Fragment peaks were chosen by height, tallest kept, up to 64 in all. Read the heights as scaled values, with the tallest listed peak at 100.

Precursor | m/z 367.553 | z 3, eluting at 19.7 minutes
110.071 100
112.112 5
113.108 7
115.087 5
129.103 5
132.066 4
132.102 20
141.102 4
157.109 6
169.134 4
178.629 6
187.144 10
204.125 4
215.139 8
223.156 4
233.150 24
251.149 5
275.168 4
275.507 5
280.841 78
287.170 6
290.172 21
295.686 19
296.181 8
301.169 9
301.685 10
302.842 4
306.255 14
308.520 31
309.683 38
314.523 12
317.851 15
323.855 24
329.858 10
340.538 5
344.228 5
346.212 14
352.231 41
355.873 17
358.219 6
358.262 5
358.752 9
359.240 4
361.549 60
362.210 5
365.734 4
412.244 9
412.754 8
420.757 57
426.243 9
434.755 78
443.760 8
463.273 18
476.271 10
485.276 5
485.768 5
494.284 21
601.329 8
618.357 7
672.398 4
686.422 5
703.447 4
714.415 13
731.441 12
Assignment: RRAPHLHTL (confidence 0.99)
Modifications: none | Molecular formula: C48H81N19O11 | Theoretical neutral mass: 1099.6363 Da | Explained intensity: 44% | Bond coverage: 5 of 8 | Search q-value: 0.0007 | Taxon: Homo sapiens | Order not shown by the fragments: A3-H5
Annotation: 110.071: immonium H, 132.102: y1, 157.109: b2++, 215.139: y2-H2O, 223.156: internal HL-CO, 233.150: y2, 251.149: internal HL, 296.181: b2-NH3, 301.169: b5-NH3++, 309.683: b5++, 361.549: precursor-H2O+++, 426.243: b7-NH3++, 434.755: b7++, 476.271: b8-H2O++, 485.276: b8++, 601.329: b5-NH3, 618.357: b5, 703.447: a6, 714.415: b6-NH3, 731.441: b6

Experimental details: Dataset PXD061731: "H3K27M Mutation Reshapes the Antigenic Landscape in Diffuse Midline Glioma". The sample was taken from Homo sapiens. Conditions of this sample: strain: BT245; material: cells; genotype: H3K27M knockout (mutant H3F3A allele disrupted); health: diffuse midline glioma, H3K27-altered; treatment: untreated; medium: tumour stem medium; extract: HLA class I immunoprecipitation (W6/32). The spectra come from peptides that were not subjected to protease digestion. The instrument was Orbitrap Exploris 480, and the fragmentation method was HCD.